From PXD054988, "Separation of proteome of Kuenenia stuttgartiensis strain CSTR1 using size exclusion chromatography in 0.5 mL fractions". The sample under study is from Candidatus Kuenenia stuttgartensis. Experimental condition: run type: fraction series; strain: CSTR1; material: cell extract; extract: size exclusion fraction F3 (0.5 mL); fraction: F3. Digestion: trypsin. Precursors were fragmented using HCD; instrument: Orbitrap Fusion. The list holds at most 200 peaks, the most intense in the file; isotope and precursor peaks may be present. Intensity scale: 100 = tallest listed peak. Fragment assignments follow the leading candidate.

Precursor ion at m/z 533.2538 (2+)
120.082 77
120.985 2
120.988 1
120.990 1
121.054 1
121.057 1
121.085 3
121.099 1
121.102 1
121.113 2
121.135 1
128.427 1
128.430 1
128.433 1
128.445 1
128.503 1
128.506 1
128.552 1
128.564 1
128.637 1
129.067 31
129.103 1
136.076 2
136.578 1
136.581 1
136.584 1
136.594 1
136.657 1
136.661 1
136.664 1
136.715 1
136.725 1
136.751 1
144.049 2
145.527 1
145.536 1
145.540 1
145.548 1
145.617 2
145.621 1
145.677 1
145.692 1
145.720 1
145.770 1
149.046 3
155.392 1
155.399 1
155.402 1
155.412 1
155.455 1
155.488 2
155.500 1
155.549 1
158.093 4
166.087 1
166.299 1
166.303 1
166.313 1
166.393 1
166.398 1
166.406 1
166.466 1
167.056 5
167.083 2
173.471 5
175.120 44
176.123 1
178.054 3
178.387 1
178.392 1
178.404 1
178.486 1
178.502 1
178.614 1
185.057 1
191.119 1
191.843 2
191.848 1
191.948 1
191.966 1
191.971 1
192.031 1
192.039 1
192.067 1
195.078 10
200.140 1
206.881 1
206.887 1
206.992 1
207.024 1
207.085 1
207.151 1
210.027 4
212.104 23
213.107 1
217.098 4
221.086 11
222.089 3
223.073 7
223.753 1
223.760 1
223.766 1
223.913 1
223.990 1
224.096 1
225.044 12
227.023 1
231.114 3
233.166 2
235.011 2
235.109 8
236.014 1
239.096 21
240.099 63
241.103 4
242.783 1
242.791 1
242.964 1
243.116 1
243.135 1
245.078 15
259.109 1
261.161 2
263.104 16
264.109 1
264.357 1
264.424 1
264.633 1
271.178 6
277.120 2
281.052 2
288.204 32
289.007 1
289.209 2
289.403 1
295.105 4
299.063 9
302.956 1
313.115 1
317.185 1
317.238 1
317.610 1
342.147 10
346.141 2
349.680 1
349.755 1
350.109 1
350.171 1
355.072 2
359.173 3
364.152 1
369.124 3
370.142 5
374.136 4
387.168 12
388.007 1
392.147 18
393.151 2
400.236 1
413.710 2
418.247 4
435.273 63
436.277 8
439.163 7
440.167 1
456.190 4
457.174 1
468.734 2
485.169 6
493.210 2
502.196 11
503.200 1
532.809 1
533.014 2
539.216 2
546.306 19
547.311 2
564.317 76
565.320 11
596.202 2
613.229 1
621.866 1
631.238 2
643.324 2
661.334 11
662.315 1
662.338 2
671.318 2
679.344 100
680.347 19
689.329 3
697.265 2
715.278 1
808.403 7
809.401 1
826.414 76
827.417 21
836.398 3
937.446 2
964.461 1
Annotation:
mz,ion
175.120,y1 +R
288.204,y2 +L
435.273,y3 +F
564.317,y4 +E
679.344,y5 +D
826.414,y6 +F
413.710,y6²⁺
240.099,b2 +[Gln->pyro-Glu]-QQ
387.168,b3 +F
502.196,b4 +D
631.238,b5 +E
158.093,y1-NH3
271.178,y2-NH3
418.247,y3-NH3
546.306,y4-H2O
661.334,y5-H2O
662.315,y5-NH3
808.403,y6-H2O
937.446,y7-NH3
468.734,y7-H2O²⁺
223.073,b2-NH3
370.142,b3-NH3
485.169,b4-NH3
613.229,b5-H2O
212.104,a2
359.173,a3
233.166,int. FL-CO
235.109,int. FD-CO
245.078,int. DE
259.109,int. EF-H2O
261.161,int. FL
263.104,int. FD
277.120,int. EF
374.136,int. FDE-H2O
392.147,int. FDE
539.216,int. FDEF
120.082,immonium F
176.123,y1+i
213.107,a2+i
241.103,b2+i
264.109,int. FD+i
289.209,y2+i
393.151,int. FDE+i
436.277,y3+i
503.200,b4+i
547.311,y4-H2O+i
565.320,y4+i
662.338,y5-H2O+i
680.347,y5+i
809.401,y6-H2O+i
827.417,y6+i
What it could be: {"[Gln->pyro-Glu]-QQFDEFLR": "99%"}
PTMs: cyclisation to pyroglutamate on the N-terminus | Theoretical neutral mass: 1064.4927 Da | Precursor error: +0.3 ppm | Intensity explained: 72% | Cleavages seen: 6 of 7 | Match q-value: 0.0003 | From protein: Putative hydroxylamine oxidoreductase hao (hao_2, A0A2C9CG41) | Residues: 183-190 | Protein's organism: Kuenenia stuttgartiensis | Measured neutral mass: 1064.493 Da